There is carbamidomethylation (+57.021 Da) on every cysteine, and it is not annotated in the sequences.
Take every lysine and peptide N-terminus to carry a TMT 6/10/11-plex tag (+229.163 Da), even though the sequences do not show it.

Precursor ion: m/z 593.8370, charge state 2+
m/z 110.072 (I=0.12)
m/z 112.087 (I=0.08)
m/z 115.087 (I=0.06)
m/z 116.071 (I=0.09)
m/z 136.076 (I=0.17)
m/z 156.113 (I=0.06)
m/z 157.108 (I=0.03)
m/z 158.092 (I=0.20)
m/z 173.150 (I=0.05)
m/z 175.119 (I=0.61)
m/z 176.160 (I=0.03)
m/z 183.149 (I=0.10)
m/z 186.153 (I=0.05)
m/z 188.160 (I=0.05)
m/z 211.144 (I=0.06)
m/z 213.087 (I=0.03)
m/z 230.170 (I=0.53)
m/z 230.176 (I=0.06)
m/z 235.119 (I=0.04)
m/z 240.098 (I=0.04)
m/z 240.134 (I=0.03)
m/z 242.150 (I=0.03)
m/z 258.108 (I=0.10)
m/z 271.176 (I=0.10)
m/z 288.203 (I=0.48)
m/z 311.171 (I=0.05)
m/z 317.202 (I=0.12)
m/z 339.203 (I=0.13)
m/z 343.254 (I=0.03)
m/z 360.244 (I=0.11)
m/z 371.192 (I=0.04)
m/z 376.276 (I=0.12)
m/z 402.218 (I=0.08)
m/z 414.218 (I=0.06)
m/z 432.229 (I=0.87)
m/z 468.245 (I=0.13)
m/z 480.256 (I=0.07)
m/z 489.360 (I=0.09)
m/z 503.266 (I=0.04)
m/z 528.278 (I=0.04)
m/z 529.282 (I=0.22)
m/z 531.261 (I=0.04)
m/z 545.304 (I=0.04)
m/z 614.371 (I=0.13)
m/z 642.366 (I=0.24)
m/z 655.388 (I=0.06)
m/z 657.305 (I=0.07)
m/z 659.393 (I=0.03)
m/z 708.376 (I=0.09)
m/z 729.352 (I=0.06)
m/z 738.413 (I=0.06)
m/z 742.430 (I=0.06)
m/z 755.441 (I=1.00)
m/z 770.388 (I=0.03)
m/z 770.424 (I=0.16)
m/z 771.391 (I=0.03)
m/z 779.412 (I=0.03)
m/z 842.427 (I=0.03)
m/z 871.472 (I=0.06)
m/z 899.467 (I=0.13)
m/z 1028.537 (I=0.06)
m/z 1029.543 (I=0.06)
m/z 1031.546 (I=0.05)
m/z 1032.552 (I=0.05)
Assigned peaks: imm. R-NH3 at 112.087, y1-H2O at 157.108, y1-NH3 at 158.092, y1 at 175.119, int. PI-CO at 183.149, int. PI at 211.144, int. DP at 213.087, whole tag at 230.170, int. QE-H2O at 240.098, int. IQ at 242.150, int. QE at 258.108, y2-NH3 at 271.176, y2 at 288.203, b1 at 317.202, int. PIQ at 339.203, int. IQE at 371.192, b2-H2O at 414.218, b2 at 432.229, int. PIQE at 468.245, y4-NH3 at 528.278, b3 at 529.282, y4 at 545.304, a4 at 614.371, b4 at 642.366, y6-NH3 at 738.413, a5 at 742.430, y6 at 755.441, b5 at 770.424, a6 at 871.472, b6 at 899.467
Peptide matches:
* SDPIQEIR: firm
Modified residues: only the fixed ones; Error: +3.2 ppm; Explained intensity: 74%; Bond coverage: 7 of 7; Protein match: Endoplasmic reticulum resident protein 44 (ERP44, Q9BS26); Residues: 141-148; Organism: Homo sapiens; Observed mass: 1185.659 Da; Stretches of unproven order: none

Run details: This one is from Homo sapiens. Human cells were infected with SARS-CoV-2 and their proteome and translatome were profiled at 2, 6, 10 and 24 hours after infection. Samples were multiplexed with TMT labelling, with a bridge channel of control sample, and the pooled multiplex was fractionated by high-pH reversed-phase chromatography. Sample details: run type: fraction series; material: cells; fraction: 2. Cleavage enzyme: trypsin. Instrument: Q Exactive HF, HCD.